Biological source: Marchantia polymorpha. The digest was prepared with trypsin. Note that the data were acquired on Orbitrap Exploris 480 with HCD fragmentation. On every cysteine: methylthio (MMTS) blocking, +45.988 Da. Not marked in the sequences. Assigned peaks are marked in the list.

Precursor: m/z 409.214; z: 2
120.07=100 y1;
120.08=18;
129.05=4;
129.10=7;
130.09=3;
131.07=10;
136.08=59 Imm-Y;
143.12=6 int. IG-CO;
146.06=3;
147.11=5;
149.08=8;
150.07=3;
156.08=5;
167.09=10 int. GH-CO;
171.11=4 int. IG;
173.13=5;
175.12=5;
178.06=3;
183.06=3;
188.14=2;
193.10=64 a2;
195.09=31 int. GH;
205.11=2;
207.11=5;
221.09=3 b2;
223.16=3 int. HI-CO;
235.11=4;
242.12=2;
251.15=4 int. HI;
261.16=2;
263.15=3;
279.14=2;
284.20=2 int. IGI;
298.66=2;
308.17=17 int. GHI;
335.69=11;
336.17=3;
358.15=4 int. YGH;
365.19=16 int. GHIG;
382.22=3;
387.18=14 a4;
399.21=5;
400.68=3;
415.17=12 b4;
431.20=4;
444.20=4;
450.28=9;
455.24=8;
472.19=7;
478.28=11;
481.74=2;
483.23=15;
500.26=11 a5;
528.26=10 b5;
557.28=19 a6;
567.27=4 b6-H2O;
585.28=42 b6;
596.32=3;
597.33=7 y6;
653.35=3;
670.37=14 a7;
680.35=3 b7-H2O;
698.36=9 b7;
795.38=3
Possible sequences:
1. GYGHIGIT: fairly confident, 95%
PTMs: none
Explained intensity: 70%
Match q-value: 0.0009
Measured neutral mass: 816.413 Da
Order not shown by the fragments: G1-Y2, G3-H4